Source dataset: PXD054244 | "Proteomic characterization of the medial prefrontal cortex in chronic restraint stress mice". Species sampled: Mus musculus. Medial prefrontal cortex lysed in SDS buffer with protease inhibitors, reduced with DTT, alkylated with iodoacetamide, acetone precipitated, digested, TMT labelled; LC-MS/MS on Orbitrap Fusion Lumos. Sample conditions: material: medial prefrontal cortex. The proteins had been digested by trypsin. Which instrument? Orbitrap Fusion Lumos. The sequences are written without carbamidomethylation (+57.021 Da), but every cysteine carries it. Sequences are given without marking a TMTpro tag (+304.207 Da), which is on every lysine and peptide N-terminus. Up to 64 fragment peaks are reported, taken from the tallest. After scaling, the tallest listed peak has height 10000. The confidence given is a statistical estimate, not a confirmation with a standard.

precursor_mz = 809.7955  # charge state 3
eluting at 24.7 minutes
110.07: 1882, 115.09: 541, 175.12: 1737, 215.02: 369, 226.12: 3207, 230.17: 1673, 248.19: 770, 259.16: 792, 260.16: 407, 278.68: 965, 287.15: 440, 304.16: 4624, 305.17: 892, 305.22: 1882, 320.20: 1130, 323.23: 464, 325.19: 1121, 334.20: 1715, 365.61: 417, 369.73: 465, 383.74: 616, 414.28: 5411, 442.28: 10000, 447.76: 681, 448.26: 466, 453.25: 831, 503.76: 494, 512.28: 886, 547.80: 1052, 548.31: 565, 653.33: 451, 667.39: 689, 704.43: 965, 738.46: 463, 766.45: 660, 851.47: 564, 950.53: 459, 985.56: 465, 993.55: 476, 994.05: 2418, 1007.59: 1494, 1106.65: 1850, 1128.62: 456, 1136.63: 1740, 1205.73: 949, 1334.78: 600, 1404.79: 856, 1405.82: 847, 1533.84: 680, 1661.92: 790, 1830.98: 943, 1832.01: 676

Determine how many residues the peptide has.
16 residues.

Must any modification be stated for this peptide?
No, there is none to report.

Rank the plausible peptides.
HPQVQEAQVVGVKDER, probability 99%

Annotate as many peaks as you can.
175.12 [y(1)] | 304.16 [y(2)] | 1007.59 [y(6)] | 1106.65 [y(7)] | 1205.73 [y(8)] | 1661.92 [y(12)] | 993.55 [y(15)++] | 442.28 [b(1)] | 667.39 [b(3)] | 334.20 [b(3)++] | 766.45 [b(4)] | 383.74 [b(4)++] | 447.76 [b(5)++] | 512.28 [b(6)++] | 547.80 [b(7)++] | 325.19 [b(3)-H2O++] | 414.28 [a(1)] | 226.12 [internal-PQ] | 453.25 [internal-PQVQ] | 653.33 [internal-PQVQEA] | 704.43 [internal-GVKD] | 110.07 [immonium H] | 305.22 [cleaved tag]